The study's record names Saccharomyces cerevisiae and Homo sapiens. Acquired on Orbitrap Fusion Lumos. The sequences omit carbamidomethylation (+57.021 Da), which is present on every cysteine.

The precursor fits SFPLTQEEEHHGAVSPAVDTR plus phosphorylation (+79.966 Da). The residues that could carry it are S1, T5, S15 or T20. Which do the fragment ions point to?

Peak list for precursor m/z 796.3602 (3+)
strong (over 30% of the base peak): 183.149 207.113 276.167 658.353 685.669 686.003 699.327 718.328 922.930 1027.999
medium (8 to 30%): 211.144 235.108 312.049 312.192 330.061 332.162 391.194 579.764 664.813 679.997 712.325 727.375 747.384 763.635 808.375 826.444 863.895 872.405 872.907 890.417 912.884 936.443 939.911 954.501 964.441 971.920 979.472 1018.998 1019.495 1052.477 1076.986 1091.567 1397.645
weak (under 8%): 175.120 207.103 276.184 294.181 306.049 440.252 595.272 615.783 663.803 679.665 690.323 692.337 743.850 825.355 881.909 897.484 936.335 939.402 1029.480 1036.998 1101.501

The site turns out to be S15: SFPLTQEEEHHGAVS(+79.97)PAVDTR. The observation of y(2) at 276.167, y(3) at 391.194 and y(6) at 658.353 is consistent with S15 and inconsistent with T20. Agreement with y(11)++ at 595.272, y(7) at 825.355 and y(10) at 1052.477 is found for S15 but not for T5. The site that agrees with b(2) at 235.108, y(17)++ at 971.920 and y(19)++ at 1076.986 is S15 and not S1.

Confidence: very high, 99%
Identified fragments:
175.12  y(1)
276.17  y(2)
391.19  y(3)
658.35  y(6)
825.36  y(7)
1052.48  y(10)
595.27  y(11)++
663.80  y(12)++
971.92  y(17)++
1076.99  y(19)++
718.33  y(19)+++
235.11  b(2)
332.16  b(3)
727.38  y(7)-H3PO4
826.44  y(8)-H3PO4
897.48  y(9)-H3PO4
954.50  y(10)-H3PO4
1091.57  y(11)-H3PO4
743.85  y(14)-H3PO4++
808.38  y(15)-H3PO4++
872.41  y(16)-H3PO4++
912.88  y(16)-NH3++
922.93  y(17)-H3PO4++
979.47  y(18)-H3PO4++
1028.00  y(19)-H3PO4++
207.11  a(2)
183.15  int. PL-CO
211.14  int. PL
294.18  int. PLT-H2O
312.19  int. PLT
440.25  int. PLTQ
872.91  y(16)-H3PO4++ M+1